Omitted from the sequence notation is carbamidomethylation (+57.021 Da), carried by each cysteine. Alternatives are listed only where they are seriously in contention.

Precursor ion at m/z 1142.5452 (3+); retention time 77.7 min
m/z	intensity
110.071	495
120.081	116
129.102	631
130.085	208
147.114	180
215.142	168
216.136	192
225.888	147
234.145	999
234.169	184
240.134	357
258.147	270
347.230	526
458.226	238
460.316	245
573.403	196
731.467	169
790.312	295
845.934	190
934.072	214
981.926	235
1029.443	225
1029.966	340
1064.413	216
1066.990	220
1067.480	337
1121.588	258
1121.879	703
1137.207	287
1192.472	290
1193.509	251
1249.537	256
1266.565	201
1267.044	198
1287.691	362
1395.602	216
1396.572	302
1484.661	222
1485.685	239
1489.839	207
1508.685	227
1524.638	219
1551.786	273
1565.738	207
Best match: KEAEGCDCLQGFQITHSLGGGTGSGM[Oxidation]GTLLISK 90%
Mods: oxidation on M26; Error: +2.2 ppm; Bonds covered: 9 of 32; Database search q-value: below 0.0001; Measured neutral mass: 3424.614 Da
Fragment assignments: 147.114 [y1]; 234.145 [y2]; 347.230 [y3]; 460.316 [y4]; 573.403 [y5]; 731.467 [y7]; 258.147 [b2]; 458.226 [b4]; 790.312 [b7]; 129.102 [y1-H2O]; 130.085 [y1-NH3]; 216.136 [y2-H2O]; 1287.691 [y15-CH4SO]; 240.134 [b2-H2O]; 215.142 [internal IT]; 110.071 [imm(H)]; 120.081 [imm(F)]

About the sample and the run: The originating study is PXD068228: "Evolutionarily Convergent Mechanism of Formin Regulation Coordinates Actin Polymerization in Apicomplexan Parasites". The material is from Toxoplasma gondii ME49. Conditions of this sample: strain: ME49; extract: in-gel tryptic digest. Proteins were digested with trypsin. The peptides were measured on Orbitrap Eclipse.